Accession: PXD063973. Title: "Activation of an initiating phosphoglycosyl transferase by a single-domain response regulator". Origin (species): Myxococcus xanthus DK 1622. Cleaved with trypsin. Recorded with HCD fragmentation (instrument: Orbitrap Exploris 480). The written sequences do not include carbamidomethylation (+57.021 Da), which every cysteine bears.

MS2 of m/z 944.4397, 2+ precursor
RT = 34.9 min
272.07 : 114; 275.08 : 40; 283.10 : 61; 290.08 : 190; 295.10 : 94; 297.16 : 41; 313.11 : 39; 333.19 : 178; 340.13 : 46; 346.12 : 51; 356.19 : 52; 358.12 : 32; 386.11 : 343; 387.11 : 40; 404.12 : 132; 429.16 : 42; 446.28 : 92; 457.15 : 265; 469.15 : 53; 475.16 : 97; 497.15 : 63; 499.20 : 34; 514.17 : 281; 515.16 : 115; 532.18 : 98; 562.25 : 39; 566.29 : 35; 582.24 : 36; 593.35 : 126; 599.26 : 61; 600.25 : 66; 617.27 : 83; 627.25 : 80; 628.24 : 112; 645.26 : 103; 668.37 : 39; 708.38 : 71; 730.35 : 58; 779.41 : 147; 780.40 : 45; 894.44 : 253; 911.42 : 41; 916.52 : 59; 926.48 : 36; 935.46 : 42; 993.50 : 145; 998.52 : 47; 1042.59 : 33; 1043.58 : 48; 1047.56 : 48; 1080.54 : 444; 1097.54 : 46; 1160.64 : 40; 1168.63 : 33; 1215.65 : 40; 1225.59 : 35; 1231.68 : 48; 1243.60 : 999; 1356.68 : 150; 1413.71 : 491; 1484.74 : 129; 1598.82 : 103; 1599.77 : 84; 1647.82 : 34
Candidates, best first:
#1 ECNAGIYSVDADFLWK | highly likely
Mods: only the fixed ones; Molecular formula: C85H122N20O27S; Error: +7.4 ppm; Share of listed intensity explained: 76%; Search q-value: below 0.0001; Protein's organism: Myxococcus xanthus; Measured neutral mass: 1886.865 Da; Residues whose order the peaks leave open: E1-C2, W15-K16
What each peak is:
272.07: b2-H2O
275.08: int(CN)
290.08: b2
333.19: y2
346.12: int(CNA)
356.19: int(NAGI)
386.11: b3-H2O
404.12: b3
446.28: y3
457.15: b4-H2O
475.16: b4
514.17: b5-H2O
515.16: b5-NH3
532.18: b5
593.35: y4
617.27: a6
627.25: b6-H2O
628.24: b6-NH3
645.26: b6
708.38: y5
779.41: y6
894.44: y7
993.50: y8
1080.54: y9
1225.59: y10-H2O
1243.60: y10
1356.68: y11
1413.71: y12
1484.74: y13